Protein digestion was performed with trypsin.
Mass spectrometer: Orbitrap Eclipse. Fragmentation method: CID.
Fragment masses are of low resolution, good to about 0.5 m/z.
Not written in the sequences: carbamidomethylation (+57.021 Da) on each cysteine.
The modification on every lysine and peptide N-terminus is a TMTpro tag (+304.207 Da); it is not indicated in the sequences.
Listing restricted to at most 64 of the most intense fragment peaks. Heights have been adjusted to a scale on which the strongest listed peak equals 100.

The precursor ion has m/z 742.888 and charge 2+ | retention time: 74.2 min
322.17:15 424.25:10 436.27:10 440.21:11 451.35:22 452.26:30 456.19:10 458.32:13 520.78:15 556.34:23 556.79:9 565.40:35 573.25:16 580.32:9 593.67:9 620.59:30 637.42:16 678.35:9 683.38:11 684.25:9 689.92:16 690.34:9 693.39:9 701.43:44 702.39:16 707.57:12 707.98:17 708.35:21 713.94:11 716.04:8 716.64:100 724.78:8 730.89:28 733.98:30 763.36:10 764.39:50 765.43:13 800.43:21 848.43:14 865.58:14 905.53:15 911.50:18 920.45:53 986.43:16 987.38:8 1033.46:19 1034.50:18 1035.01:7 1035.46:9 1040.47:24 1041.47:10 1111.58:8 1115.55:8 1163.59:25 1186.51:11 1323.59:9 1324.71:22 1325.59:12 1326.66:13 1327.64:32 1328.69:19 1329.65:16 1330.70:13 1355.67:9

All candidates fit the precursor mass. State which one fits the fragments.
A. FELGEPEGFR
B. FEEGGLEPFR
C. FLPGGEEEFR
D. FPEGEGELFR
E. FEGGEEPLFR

C; FLPGGEEEFR. Matched b and y ions by option: 5 for A, 4 for B, 10 for C, 5 for D and 5 for E.

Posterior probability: 0.95
Identified fragments: y2 322.17 | y3 451.35 | y4 580.32 | y8 920.45 | y9 1033.46 | b1 452.26 | b2 565.40 | b6 905.53 | b8 1163.59 | b4-18 701.43 | a1 424.25 | prec-18^2 733.98 | b4-18 isotope 702.39